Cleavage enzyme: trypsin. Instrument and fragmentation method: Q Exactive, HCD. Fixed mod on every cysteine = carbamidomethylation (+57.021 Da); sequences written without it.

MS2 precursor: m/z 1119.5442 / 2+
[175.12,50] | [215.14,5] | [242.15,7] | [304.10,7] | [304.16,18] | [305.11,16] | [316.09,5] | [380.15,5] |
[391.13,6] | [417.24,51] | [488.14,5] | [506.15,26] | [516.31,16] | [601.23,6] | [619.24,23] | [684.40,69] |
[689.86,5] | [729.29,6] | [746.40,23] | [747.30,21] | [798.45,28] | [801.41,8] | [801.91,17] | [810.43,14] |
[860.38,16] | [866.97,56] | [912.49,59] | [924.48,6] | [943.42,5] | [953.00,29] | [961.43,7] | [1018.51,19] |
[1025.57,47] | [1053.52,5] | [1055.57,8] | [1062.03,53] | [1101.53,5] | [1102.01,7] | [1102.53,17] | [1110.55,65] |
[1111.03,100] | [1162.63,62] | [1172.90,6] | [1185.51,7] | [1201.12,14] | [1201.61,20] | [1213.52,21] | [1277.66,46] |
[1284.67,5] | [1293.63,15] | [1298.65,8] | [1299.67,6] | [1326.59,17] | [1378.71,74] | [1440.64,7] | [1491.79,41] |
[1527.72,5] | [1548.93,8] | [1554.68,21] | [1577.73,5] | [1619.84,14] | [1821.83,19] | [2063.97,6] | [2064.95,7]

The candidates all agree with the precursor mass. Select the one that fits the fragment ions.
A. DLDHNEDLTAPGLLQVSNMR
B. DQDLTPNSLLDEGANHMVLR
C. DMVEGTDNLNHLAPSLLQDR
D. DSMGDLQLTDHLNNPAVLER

DSMGDLQLTDHLNNPAVLER, option D. Matching b and y ions: 3 for A, 3 for B, 3 for C and 33 for D.

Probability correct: 99%
Interpreted peaks: 175.12 (y1); 215.14 (int(LT)); 242.15 (int(LQ)); 304.10 (int(MGD)); 304.16 (y2); 316.09 (b3-H2O); 391.13 (b4); 417.24 (y3); 488.14 (b5-H2O); 506.15 (b5); 516.31 (y4); 601.23 (b6-H2O); 619.24 (b6); 684.40 (y6); 689.86 (y12^2); 729.29 (b7-H2O); 746.40 (y13^2); 747.30 (b7); 798.45 (y7); 801.41 (y14-H2O^2); 801.91 (y14-NH3^2); 810.43 (y14^2); 860.38 (b8); 866.97 (y15^2); 912.49 (y8); 924.48 (y16^2); 943.42 (b9-H2O); 953.00 (y17^2); 961.43 (b9); 1018.51 (y18^2); 1025.57 (y9); 1053.52 (y19-NH3^2); 1062.03 (y19^2); 1110.55 (precursor-H2O^2); 1111.03 (precursor-NH3^2); 1162.63 (y10); 1185.51 (a11); 1213.52 (b11); 1277.66 (y11); 1326.59 (b12); 1378.71 (y12); 1440.64 (b13); 1491.79 (y13); 1554.68 (b14); 1619.84 (y14); 1821.83 (b17); 2063.97 (b19)